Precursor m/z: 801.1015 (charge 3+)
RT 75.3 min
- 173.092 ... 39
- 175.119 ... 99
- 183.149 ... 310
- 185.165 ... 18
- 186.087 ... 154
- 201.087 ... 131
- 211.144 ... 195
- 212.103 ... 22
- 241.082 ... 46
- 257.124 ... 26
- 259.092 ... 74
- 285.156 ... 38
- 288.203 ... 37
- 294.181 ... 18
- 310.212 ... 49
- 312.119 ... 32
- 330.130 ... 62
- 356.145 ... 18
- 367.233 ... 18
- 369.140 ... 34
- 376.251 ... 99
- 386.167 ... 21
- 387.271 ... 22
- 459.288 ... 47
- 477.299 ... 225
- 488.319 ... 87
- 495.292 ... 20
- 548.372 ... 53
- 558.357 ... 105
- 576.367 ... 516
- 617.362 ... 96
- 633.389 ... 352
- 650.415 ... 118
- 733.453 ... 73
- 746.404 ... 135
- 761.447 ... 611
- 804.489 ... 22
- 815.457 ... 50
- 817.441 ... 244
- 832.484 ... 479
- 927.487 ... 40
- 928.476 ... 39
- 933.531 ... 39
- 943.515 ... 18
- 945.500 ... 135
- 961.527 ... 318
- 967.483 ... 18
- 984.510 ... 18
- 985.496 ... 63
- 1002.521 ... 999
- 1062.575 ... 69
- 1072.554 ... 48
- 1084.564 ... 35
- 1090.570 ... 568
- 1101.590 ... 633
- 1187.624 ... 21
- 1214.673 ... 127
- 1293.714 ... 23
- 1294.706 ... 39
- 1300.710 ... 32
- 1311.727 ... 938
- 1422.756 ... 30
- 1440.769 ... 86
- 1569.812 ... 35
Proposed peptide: (+304.21)-ATVGQAEEPIVGQAEETVLR
Confidence in the match: 99%
Modifications: a TMTpro tag on the N-terminus
Elemental formula: C97[13C]7H174N26[15N]2O36
Precursor mass error: +0.2 ppm
Explained intensity: 98%
Cleavages seen: 19 of 19
Source protein: A-kinase anchor protein 5 (Akap5, P24587)
Taxon: Rattus norvegicus
Order not shown by the fragments: none
Labelled peaks:
173.092,internal AE-28
175.119,y1
183.149,internal PI-28
186.087,internal GQ
201.087,internal AE
211.144,internal PI
241.082,internal EE-18
257.124,internal GQA
259.092,internal EE
285.156,internal VGQ
288.203,y2
310.212,internal PIV
312.119,internal AEE-18
330.130,internal AEE
356.145,internal EEP
367.233,internal PIVG
376.251,b1
386.167,internal GQAE
387.271,y3
459.288,b2-18
477.299,b2
488.319,y4
495.292,internal PIVGQ
548.372,a3
558.357,b3-18
576.367,b3
617.362,y5
633.389,b4
733.453,a5
746.404,y6
761.447,b5
804.489,a6
815.457,b6-17
817.441,y7
832.484,b6
927.487,y8-18
928.476,y8-17
933.531,a7
943.515,b7-18
945.500,y8
961.527,b7
984.510,y9-18
985.496,y9-17
1002.521,y9
1062.575,a8
1072.554,b8-18
1084.564,y10-17
1090.570,b8
1101.590,y10
1187.624,b9
1214.673,y11
1293.714,y12-18
1294.706,y12-17
1300.710,b10
1311.727,y12
1422.756,y13-18
1440.769,y13
1569.812,y14

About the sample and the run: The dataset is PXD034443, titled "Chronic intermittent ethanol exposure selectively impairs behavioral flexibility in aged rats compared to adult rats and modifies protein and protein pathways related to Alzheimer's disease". Taxonomy: Rattus norvegicus. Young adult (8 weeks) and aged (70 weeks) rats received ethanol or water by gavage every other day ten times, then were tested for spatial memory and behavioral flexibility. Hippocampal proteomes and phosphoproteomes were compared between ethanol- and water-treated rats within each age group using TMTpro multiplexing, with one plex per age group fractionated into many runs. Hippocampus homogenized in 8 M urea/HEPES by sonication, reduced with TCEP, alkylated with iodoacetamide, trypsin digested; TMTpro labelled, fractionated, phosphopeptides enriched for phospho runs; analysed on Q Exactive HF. Experimental condition: material: hippocampus; time: aged (70 weeks old at start); tmt mix: ethanol gavage and water gavage rats; fraction: 10. Enzyme: trypsin. The mass spectrometer used for acquisition was Q Exactive HF.